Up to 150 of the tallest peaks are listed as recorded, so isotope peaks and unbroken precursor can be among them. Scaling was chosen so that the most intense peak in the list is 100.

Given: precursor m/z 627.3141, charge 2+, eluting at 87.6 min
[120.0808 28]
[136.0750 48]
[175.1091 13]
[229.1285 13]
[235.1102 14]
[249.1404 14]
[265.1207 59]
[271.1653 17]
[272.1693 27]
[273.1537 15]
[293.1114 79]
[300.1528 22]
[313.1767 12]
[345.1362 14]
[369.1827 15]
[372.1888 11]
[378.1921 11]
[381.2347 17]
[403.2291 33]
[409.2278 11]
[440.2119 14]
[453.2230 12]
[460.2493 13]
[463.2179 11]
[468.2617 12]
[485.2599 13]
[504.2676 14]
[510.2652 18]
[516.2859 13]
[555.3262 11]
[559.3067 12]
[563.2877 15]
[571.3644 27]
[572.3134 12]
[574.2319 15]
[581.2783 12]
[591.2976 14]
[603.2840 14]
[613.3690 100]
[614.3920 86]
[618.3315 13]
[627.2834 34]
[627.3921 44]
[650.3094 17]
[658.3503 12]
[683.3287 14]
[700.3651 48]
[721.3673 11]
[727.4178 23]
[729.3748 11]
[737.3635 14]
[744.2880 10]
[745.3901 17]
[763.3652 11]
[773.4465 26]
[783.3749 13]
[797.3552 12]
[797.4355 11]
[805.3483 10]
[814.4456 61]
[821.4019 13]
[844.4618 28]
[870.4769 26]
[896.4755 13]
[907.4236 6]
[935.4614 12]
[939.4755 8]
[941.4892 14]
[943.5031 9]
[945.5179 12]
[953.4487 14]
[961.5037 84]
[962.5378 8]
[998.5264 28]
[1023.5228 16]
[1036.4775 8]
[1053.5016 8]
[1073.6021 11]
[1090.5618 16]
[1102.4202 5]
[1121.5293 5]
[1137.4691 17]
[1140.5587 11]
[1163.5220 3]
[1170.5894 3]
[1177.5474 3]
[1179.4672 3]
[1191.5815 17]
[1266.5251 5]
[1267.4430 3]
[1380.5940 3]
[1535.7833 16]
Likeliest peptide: YEFSNPIGQAK, 99%
Molecular formula: C57H84N14O18
Mass error: +3.9 ppm
Explained intensity: 31%
Bonds covered: 7 of 10
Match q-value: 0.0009
Measured neutral mass: 1252.614 Da
Stretches of unproven order: P6-I7, G8-Q9, A10-K11
Labelled peaks:
120.0808  immonium F
136.0750  immonium Y
265.1207  a2
293.1114  b2
403.2291  y4
613.3690  y6
727.4178  y7
814.4456  y8
943.5031  y9-H2O
961.5037  y9
1036.4775  b9
1090.5618  y10

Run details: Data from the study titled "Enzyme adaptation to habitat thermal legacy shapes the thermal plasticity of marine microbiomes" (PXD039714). The sample: organism: marine sediment microbial community; material: marine sediment proteome. Proteins were proteolysed with trypsin. Run on TripleTOF 5600.